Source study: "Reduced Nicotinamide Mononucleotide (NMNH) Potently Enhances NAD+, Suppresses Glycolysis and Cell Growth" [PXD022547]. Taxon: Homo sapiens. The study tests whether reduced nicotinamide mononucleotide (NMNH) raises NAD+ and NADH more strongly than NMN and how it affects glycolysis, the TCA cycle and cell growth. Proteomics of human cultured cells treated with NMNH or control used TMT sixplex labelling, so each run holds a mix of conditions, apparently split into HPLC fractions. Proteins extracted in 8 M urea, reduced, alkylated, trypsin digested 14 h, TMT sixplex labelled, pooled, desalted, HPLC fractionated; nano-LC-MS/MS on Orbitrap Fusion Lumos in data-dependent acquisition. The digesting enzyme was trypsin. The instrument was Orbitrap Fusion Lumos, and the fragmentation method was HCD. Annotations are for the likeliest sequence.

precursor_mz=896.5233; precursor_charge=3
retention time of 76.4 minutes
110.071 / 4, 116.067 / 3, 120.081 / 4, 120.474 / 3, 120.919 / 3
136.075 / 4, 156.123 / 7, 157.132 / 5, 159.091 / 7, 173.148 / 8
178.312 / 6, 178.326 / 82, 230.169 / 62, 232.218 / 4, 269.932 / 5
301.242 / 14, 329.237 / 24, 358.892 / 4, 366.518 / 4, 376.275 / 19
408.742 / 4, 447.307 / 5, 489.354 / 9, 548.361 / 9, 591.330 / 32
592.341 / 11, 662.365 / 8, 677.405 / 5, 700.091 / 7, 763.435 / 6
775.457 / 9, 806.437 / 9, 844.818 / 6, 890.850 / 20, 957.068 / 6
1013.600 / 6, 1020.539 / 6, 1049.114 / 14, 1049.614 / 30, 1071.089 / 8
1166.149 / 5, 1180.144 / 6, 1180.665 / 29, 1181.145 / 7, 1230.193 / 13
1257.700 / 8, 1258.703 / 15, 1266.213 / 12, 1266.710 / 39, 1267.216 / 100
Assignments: 376.275 (y1 +K[+229.1629]), 447.307 (y2 +A), 548.361 (y3 +T), 677.405 (y4 +E), 806.437 (y5 +E), 957.068 (y10^2), 1013.600 (y11^2 +I), 1049.114 (y12^2 +A), 329.237 (b1 +[+229.1629]-V), 591.330 (b3 +FD), 662.365 (b4 +A), 775.457 (b5 +I), 1020.539 (b7 +MN), 301.242 (a1), 890.850 (parent-NH3^3), 120.081 (imm F), 230.169 (intact tag), 1049.614 (y12^2 13C)
Peptide: [+229.1629]-VFDAIMNFK[+229.1629]K[+229.1629]EETAK[+229.1629], probability 99%
Mods: a TMT 6/10/11-plex tag on the N-terminus, a TMT 6/10/11-plex tag on K9, a TMT 6/10/11-plex tag on K10 and a TMT 6/10/11-plex tag on K15
Elemental formula: C112[13C]16H207N23[15N]4O32S
Monoisotopic mass: 2686.5539 Da
Precursor error: -2.2 ppm
Explained intensity: 39%
Bond coverage: 10 of 14
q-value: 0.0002
Source protein: Elongation factor 2 (EEF2, P13639)
Residues: 300-314
Precursor neutral mass: 2686.548 Da
Order not fixed by the main ion series: F2-D3, M6-N7, F8-K10